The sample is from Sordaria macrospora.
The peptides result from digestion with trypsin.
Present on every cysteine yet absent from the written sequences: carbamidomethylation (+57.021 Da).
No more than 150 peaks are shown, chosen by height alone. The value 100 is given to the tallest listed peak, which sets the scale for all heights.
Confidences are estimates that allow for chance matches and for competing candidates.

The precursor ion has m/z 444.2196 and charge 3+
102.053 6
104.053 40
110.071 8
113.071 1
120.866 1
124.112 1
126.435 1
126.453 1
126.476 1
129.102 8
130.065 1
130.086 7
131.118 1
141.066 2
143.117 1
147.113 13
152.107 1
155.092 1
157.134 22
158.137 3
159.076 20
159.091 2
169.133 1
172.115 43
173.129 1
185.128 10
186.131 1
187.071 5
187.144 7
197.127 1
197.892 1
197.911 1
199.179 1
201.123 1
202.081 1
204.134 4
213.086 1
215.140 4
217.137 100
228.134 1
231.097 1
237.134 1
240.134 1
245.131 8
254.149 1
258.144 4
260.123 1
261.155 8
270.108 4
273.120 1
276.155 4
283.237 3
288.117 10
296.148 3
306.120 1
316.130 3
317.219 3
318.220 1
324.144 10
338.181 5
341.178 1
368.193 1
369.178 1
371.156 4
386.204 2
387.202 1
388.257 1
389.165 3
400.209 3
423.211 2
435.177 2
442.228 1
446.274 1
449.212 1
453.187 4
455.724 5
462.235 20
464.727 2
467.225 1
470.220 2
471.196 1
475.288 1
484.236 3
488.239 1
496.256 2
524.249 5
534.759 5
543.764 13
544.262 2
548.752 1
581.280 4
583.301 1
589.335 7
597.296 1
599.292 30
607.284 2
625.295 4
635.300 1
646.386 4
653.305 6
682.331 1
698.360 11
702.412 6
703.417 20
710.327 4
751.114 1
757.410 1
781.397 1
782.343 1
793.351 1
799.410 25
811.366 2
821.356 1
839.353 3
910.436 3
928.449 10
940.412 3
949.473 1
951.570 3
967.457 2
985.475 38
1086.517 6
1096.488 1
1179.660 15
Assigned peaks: 147.11 [y(1) +K], 276.16 [y(2) +E], 462.24 [y(3) +W], 599.29 [y(4) +H], 698.36 [y(5) +V], 799.41 [y(6) +T], 400.21 [y(6)^2], 928.45 [y(7) +E], 464.73 [y(7)^2], 985.48 [y(8) +G], 1086.52 [y(9) +T], 543.76 [y(9)^2], 245.13 [b(2) +MI], 129.10 [y(1)-H2O], 130.09 [y(1)-NH3], 258.14 [y(2)-H2O], 581.28 [y(4)-H2O], 781.40 [y(6)-H2O], 910.44 [y(7)-H2O], 455.72 [y(7)-H2O^2], 967.46 [y(8)-H2O], 484.24 [y(8)-H2O^2], 534.76 [y(9)-H2O^2], 217.14 [a(2)], 141.07 [int(TG-H2O)], 159.08 [int(TG)], 173.13 [int(TV-CO)], 187.07 [int(GE)], 187.14 [int(IT-CO)], 197.13 [int(IT-H2O)], 201.12 [int(TV)], 213.09 [int(ET-H2O)], 215.14 [int(IT)], 231.10 [int(ET)], 237.13 [int(VH)], 270.11 [int(TGE-H2O)], 288.12 [int(TGE)], 296.15 [int(HW-CO)], 316.13 [int(WE)], 324.14 [int(HW)], 338.18 [int(TVH)], 389.17 [int(TGET)], 423.21 [int(VHW)], 435.18 [int(HWE-H2O)], 453.19 [int(HWE)], 467.23 [int(ETVH)], 104.05 [M immonium], 110.07 [H immonium], 159.09 [W immonium], 544.26 [y(9)^2 isotope]
Possible sequences:
1. MITGETVHWEK, probability 0.99
Molecular formula: C59H91N15O18S
Bonds covered: 9 of 10
Protein match: Fatty acid synthase subunit beta (SMACR_00840, A0A8S8ZKQ6)
Residues: 493-503
Organism: Sordaria macrospora
Measured neutral mass: 1329.637 Da
Order not shown by the fragments: M1-I2
Likely co-fragmented peptide: ALINSAIGK, charge 2, m/z 443.77; its peaks: 185.13 [b(2)], 204.13 [y(2)], 317.22 [y(3)], 388.26 [y(4)], 475.29 [y(5)], 702.41 [y(7)]